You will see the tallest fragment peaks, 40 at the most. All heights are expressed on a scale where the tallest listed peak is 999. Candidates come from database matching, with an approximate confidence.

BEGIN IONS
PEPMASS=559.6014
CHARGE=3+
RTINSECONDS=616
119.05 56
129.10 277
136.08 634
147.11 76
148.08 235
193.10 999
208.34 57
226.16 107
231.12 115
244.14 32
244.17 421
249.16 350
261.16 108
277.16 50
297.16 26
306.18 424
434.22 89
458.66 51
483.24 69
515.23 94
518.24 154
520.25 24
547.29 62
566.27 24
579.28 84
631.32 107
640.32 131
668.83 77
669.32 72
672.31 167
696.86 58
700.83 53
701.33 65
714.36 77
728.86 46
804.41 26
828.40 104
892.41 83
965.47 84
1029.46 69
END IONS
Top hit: (cam)-YIADKHNM(ox)LGGC(cam)PK
Confidence: likely, 70%
Also possible: something unlisted (unlikely, 30%)
Neutral mass: 1675.782 Da
Fragment annotation:
m/z 147.11: y1 +K
m/z 244.17: y2 +P
m/z 518.24: y5 +GGC(cam)
m/z 631.32: y6 +L
m/z 892.41: y8 +NM(ox)
m/z 1029.46: y9 +H
m/z 515.23: y9++
m/z 579.28: y10++ +K
m/z 672.31: y12++ +AD
m/z 728.86: y13++ +I
m/z 129.10: y1-H2O
m/z 226.16: y2-H2O
m/z 714.36: y7-CH4SO
m/z 828.40: y8-CH4SO
m/z 483.24: y9-CH4SO++
m/z 640.32: y12-CH4SO++
m/z 696.86: y13-CH4SO++
m/z 193.10: a1
m/z 306.18: a2
m/z 136.08: Imm-Y

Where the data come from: In terms of species, the sample is from Homo sapiens. The study seeks substrates of the prolyl hydroxylase EglN2 in triple negative breast cancer by trapping enzyme-substrate complexes with DMOG (plus hypoxia) treatment. GST-control or GST-EglN2 pull-downs from HIF-1α-depleted breast cancer cells, under normoxia or hypoxia + DMOG, were analysed by LC-MS/MS to find binding partners. Conditions of this sample: material: cell lysate GST pull-down; extract: GST affinity purification, tryptic peptides. Peptides were generated by digestion with trypsin. Instrument used: Q Exactive. Fragmentation used: HCD.